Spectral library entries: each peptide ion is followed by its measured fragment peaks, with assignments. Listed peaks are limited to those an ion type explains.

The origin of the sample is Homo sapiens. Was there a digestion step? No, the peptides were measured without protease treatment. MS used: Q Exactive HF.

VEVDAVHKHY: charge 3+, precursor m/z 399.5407
84.05(37.6) <immonium E-H2O>
84.08(100.0) <immonium K-NH3>
102.06(35.5) <immonium E>
110.07(83.2) <immonium H>
136.08(65.1) <immonium Y>
182.08(14.8) <y1>
201.12(98.3) <a2>
211.11(13.3) <b2-H2O>
229.12(24.5) <b2>
319.14(50.8) <y2>
385.21(7.6) <internal-VDAV>
754.40(22.5) <y6>
869.43(28.2) <y7>
Certainty: very strong, 99%

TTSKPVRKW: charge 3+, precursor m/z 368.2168
84.08(12.2) <immonium K-NH3>
159.09(10.8) <immonium W>
161.09(2.1) <internal-TS-CO>
175.11(7.6) <a2>
185.09(2.0) <b2-H2O>
189.09(1.3) <internal-TS>
197.13(1.1) <internal-PV>
203.10(2.9) <b2>
216.13(7.4) <internal-SK>
353.23(2.4) <internal-PVR>
481.32(7.8) <internal-KPVR>
489.29(3.0) <y3>
588.36(4.2) <y4>
668.39(2.7) <y5-NH3>
685.41(100.0) <y5>
796.48(2.6) <y6-NH3>
813.51(9.5) <y6>
900.54(5.7) <y7>
1001.59(6.7) <y8>
Certainty: very strong, 99%

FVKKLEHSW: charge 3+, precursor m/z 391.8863
84.08(23.4) <immonium K-NH3>
86.10(16.6) <immonium L/I>
110.07(14.6) <immonium H>
120.08(100.0) <immonium F>
159.09(32.1) <immonium W>
205.10(12.3) <y1>
219.15(20.4) <a2>
225.10(1.7) <internal-HS>
228.17(1.7) <internal-VK>
247.14(1.8) <b2>
257.20(1.9) <internal-KK>
267.11(4.7) <internal-EH>
292.13(6.2) <y2>
380.19(2.1) <internal-LEH>
429.19(2.1) <y3>
485.28(2.0) <b8^2>
508.29(7.4) <internal-KLEH>
540.22(1.8) <y4-H2O>
799.41(11.8) <y6>
927.50(8.5) <y7>
Certainty: very strong, 99%

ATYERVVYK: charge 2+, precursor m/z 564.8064
84.05(4.4) <immonium E-H2O>
84.08(83.5) <immonium K-NH3>
101.11(4.3) <immonium K>
129.10(100.0) <y1-H2O>
130.09(25.6) <y1-NH3>
136.08(56.5) <immonium Y>
145.10(14.4) <a2>
147.11(43.0) <y1>
171.15(12.4) <internal-VV-CO>
173.09(4.7) <b2>
199.14(13.6) <internal-VV>
310.18(24.7) <y2>
529.29(12.8) <y8^2>
621.30(6.0) <b5>
664.41(4.3) <y5>
720.37(18.4) <b6>
791.44(26.9) <a7>
793.46(6.3) <y6>
819.43(51.3) <b7>
954.50(21.9) <a8>
956.52(74.6) <y7>
982.50(25.5) <b8>
1128.60(31.1) <precursor>
Certainty: very strong, 99%